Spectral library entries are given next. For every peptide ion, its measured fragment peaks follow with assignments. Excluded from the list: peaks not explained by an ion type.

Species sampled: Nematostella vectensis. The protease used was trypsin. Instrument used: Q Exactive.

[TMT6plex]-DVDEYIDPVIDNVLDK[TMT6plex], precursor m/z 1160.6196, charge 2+
169.13, 4 = PV-CO internal
197.13, 5 = PV internal
230.17, 74 = tag ion
312.15, 4 = DPV internal
345.20, 45 = b1
376.27, 100 = y1
416.27, 11 = a2
425.24, 6 = IDPV internal
444.26, 17 = b2
491.30, 25 = y2
559.29, 71 = b3
604.38, 24 = y3
638.35, 4 = PVIDNV internal
660.34, 11 = a4
688.33, 48 = b4
703.45, 9 = y4
800.47, 4 = y5-NH3
817.49, 30 = y5
823.40, 18 = a5
851.39, 46 = b5
932.52, 13 = y6
936.48, 6 = a6
964.48, 23 = b6
1045.60, 11 = y7
1061.49, 4 = b7-H2O
1079.50, 86 = b7
1224.71, 5 = y9-NH3
1241.73, 44 = y9
1275.62, 4 = b9
1356.75, 9 = y10
1503.73, 4 = b11
Assignment confidence: 99%

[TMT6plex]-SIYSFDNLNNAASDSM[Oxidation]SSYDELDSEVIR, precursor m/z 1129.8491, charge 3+
120.08, 41 = immonium F
136.08, 15 = immonium Y
158.09, 19 = y1-NH3
175.12, 100 = y1
186.09, 14 = NA internal
229.09, 20 = NN internal
230.17, 38 = tag ion
235.07, 14 = SM[Oxidation] internal
288.20, 41 = y2
300.13, 20 = NNA internal
317.20, 29 = b1
387.27, 47 = y3
402.29, 15 = a2
430.28, 47 = b2
516.31, 21 = y4
593.35, 70 = b3
603.34, 88 = y5
680.38, 56 = b4
718.37, 34 = y6
827.45, 23 = b5
831.45, 35 = y7
942.47, 78 = b6
960.50, 46 = y8
1056.52, 72 = b7
1075.52, 39 = y9
1169.60, 56 = b8
1238.58, 28 = y10
1283.65, 20 = b9
1325.62, 27 = y11
1380.66, 15 = b10-NH3
1397.68, 17 = b10
1412.64, 33 = y12
1451.69, 17 = b11-NH3
1468.72, 45 = b11
Assignment confidence: 99%

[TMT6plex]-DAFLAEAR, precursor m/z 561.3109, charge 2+
102.06, 25 = immonium E
112.09, 14 = immonium R-NH3
120.08, 16 = immonium F
158.09, 23 = y1-NH3
175.12, 86 = y1
201.09, 8 = AE internal
229.13, 15 = y2-NH3
230.17, 41 = tag ion
246.16, 100 = y2
345.20, 25 = b1
388.24, 8 = a2
416.23, 15 = b2
535.31, 6 = a3
563.30, 36 = b3
648.39, 5 = a4
676.38, 26 = b4
747.42, 15 = b5
777.42, 14 = y7
876.46, 14 = b6
Assignment confidence: 99%

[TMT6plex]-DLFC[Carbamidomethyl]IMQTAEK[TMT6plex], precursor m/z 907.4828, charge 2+
120.08, 12 = immonium F
230.17, 100 = tag ion
345.20, 66 = b1
376.27, 62 = y1
430.29, 17 = a2
458.28, 44 = b2
505.32, 25 = y2
576.35, 23 = y3
605.35, 32 = b3
677.40, 26 = y4
737.39, 15 = a4
765.38, 40 = b4
805.46, 15 = y5
878.46, 21 = b5
936.50, 29 = y6
1009.51, 18 = b6
1049.58, 8 = y7
1137.56, 9 = b7
1209.61, 10 = y8
Assignment confidence: 99%

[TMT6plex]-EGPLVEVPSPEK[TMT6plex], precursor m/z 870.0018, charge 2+
230.17, 99 = tag ion
331.22, 17 = a1
359.21, 49 = b1
376.27, 50 = y1
416.23, 23 = b2
598.37, 21 = a4
602.37, 55 = y3
626.37, 31 = b4
689.40, 10 = y4
697.44, 16 = a5
725.44, 30 = b5
786.45, 100 = y5
854.48, 64 = b6
885.52, 19 = y6
953.55, 36 = b7
1014.56, 14 = y7
Assignment confidence: 99%

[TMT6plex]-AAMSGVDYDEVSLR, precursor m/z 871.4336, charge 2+
136.08, 21 = immonium Y
158.09, 15 = y1-NH3
173.13, 12 = SL-CO internal
175.12, 73 = y1
201.12, 11 = SL internal
230.17, 100 = tag ion
273.21, 23 = a1
288.20, 16 = y2
301.21, 40 = b1
358.21, 12 = y3-NH3
372.24, 41 = b2
474.30, 23 = y4
503.28, 23 = b3
590.32, 13 = b4
603.34, 67 = y5
647.34, 20 = b5
746.41, 19 = b6
861.43, 45 = b7
881.43, 45 = y7
996.46, 9 = y8
1024.50, 13 = b8
1139.52, 38 = b9
1152.55, 11 = y10
1239.57, 13 = y11
1268.56, 22 = b10
1370.62, 18 = y12
1441.66, 21 = y13
Assignment confidence: 99%